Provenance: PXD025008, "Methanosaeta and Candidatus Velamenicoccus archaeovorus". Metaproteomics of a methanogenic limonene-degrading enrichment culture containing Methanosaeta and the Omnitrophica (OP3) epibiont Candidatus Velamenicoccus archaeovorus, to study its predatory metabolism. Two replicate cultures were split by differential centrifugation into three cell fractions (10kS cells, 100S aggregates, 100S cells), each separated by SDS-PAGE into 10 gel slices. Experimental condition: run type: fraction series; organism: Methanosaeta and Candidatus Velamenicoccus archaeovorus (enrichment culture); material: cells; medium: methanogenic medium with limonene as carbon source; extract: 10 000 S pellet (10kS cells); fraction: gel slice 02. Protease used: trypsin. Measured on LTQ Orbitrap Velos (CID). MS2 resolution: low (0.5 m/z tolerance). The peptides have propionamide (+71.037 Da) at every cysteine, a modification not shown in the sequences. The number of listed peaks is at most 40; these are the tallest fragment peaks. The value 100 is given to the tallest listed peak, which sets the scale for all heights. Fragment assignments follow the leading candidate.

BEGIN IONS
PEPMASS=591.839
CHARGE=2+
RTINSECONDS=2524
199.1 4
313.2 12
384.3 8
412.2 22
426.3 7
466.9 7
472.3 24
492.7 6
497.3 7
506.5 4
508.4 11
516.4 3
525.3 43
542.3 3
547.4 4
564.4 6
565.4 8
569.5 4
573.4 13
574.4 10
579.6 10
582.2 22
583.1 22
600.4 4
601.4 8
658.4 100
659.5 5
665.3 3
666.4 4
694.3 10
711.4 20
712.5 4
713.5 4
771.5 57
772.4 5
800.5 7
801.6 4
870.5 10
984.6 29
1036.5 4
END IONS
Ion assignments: 472.3 [y4]; 601.4 [y5]; 658.4 [y6]; 771.5 [y7]; 870.5 [y8]; 984.6 [y9]; 492.7 [y9²⁺]; 542.3 [y10²⁺]; 199.1 [b2]; 313.2 [b3]; 412.2 [b4]; 525.3 [b5]; 582.2 [b6]; 711.4 [b7]; 1036.5 [b10]; 508.4 [b5-NH3]; 564.4 [b6-H2O]; 565.4 [b6-NH3]; 384.3 [a4]; 497.3 [a5]; 583.1 [p-H2O²⁺]; 659.5 [y6 iso1]; 712.5 [b7 iso1]; 772.4 [y7 iso1]
Possible identities: {"VVNVLGEPIDK": "99%"}
Modifications: none; Formula: C53H91N13O17; Intensity explained: 82%; Bonds covered: 8 of 10; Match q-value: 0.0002; Neutral mass: 1181.663 Da; Order not shown by the fragments: P8-D10